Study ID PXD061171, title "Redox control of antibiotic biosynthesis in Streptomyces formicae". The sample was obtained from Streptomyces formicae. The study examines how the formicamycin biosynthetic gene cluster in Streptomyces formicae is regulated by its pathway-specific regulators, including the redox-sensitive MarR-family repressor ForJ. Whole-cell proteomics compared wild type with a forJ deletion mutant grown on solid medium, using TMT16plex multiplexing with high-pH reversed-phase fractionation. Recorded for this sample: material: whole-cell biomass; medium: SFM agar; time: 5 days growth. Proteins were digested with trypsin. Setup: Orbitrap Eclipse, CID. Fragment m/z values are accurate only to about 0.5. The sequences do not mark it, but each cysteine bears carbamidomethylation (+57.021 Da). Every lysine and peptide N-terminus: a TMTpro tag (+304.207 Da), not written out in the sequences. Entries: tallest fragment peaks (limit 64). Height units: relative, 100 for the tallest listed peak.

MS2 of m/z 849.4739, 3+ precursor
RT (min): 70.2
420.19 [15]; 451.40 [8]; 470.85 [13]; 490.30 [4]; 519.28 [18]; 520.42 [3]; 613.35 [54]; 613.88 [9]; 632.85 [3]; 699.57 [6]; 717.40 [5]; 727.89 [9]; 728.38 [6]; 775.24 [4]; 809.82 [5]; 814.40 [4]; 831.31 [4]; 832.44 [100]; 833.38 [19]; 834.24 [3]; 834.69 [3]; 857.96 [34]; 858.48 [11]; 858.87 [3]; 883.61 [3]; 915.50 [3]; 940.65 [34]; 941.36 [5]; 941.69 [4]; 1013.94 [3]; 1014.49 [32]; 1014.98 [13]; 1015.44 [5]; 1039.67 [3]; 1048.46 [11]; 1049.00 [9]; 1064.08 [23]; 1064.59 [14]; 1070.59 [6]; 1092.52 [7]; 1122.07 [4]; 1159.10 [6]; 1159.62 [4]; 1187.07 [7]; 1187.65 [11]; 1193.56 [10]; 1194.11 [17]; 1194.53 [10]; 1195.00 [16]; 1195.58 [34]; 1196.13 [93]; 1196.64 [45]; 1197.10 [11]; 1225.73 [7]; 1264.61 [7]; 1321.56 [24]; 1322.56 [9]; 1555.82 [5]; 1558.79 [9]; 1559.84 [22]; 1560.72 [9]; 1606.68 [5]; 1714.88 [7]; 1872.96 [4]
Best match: DVPTDPYGGDWVGKK
Est. probability: 99%
Elemental formula: C98[13C]21H183N21[15N]6O33; Theoretical neutral mass: 2545.3998 Da; Bond coverage: 11 of 14; Order not fixed by the main ion series: P3-T4, P6-Y7, G9-D10
Fragment ions: 420.19 = b1; 451.40 = y1; 470.85 = y3^2+; 519.28 = b2; 613.35 = y5^2+; 699.57 = y7^2+; 717.40 = b4; 727.89 = y8^2+; 814.40 = b5-H2O; 832.44 = b5 or b13^2+; 857.96 = y10^2+; 883.61 = y2; 915.50 = y11^2+; 940.65 = y3; 1014.49 = y13^2+; 1039.67 = y4; 1048.46 = b14^2+; 1064.08 = y14^2+; 1092.52 = b7; 1225.73 = y5; 1321.56 = b10; 1322.56 = b10 iso1; 1606.68 = b12; 1714.88 = y10